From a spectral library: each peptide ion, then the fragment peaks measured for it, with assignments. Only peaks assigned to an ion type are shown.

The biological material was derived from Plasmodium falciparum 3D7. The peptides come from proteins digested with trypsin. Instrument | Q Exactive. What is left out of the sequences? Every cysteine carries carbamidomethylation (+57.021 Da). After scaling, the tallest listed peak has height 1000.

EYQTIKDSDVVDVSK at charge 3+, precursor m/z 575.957
1091.555|1000 "y10"
547.308|940 "y5"
448.241|645 "y4"
129.102|564 "y1-H2O"
265.118|480 "a2"
234.145|463 "y2"
1305.691|462 "y12"
1062.469|431 "b9-H2O"
1416.722|421 "y13-NH3"
333.214|406 "y3"
646.380|380 "y6"
403.161|371 "b3-H2O"
963.464|358 "y9"
136.076|348 "immonium Y"
275.103|255 "b2-H2O"
446.190|203 "int. KDSD"
147.113|180 "y1"
187.144|162 "int. TI-CO"
187.108|156 "int. VS"
848.440|146 "y8"
504.210|135 "b4-H2O"
761.404|130 "y7"
130.086|123 "y1-NH3"
215.103|118 "int. DV"
292.129|108 "int. YQ"
244.130|85 "int. KD"
314.171|74 "int. DVV"
708.372|68 "y13-H2O 2+"
717.374|64 "y13 2+"
1080.480|57 "b9"
537.771|51 "y10-NH3 2+"
458.264|50 "int. TIKD"
242.187|43 "int. IK"
860.411|41 "b7-H2O"
537.281|36 "y10-H2O 2+"
302.133|32 "int. SDV"
417.163|27 "int. DSDV"
331.160|27 "int. KDS"
215.139|24 "int. TI"
Confidence in the match: 99%

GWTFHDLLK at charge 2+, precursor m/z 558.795
873.482|1000 "y7"
216.113|892 "a2"
244.108|775 "b2"
147.113|485 "y1"
772.437|404 "y6"
129.102|365 "y1-H2O"
130.086|283 "y1-NH3"
488.305|258 "y4"
625.366|250 "y5"
501.208|231 "int. TFHD"
260.197|135 "y2"
479.262|117 "int. HDLL"
253.091|110 "int. HD"
159.092|101 "immonium W"
373.281|94 "y3"
513.247|86 "int. FHDL"
386.183|76 "int. TFH"
386.725|75 "y6 2+"
201.123|67 "int. DL-CO"
229.118|62 "int. DL"
Confidence in the match: 99%

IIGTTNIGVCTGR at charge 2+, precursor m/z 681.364
649.308|1000 "y6"
1135.551|991 "y11"
199.180|838 "a2"
977.482|333 "y9"
876.438|288 "y8"
762.392|257 "y7"
227.175|230 "b2"
493.220|219 "y4"
1117.542|113 "y11-H2O"
592.290|99 "y5"
284.196|83 "b3"
1078.539|83 "y10"
333.188|56 "y3"
232.140|55 "y2"
216.098|38 "int. TN"
175.119|33 "y1"
600.334|33 "b6"
159.077|27 "int. GT"
374.167|26 "int. GTTN"
200.140|16 "int. NI-CO"
254.150|16 "int. IGT-H2O"
632.283|15 "y6-NH3"
468.283|14 "b5-H2O"
559.272|14 "y11-H2O 2+"
171.113|14 "int. IG"
476.193|14 "y4-NH3"
272.160|14 "int. IGT"
385.246|13 "b4"
198.088|13 "int. TN-H2O"
713.424|12 "b7"
582.325|12 "b6-H2O"
228.135|11 "int. NI"
329.181|11 "int. TNI"
Confidence in the match: 99%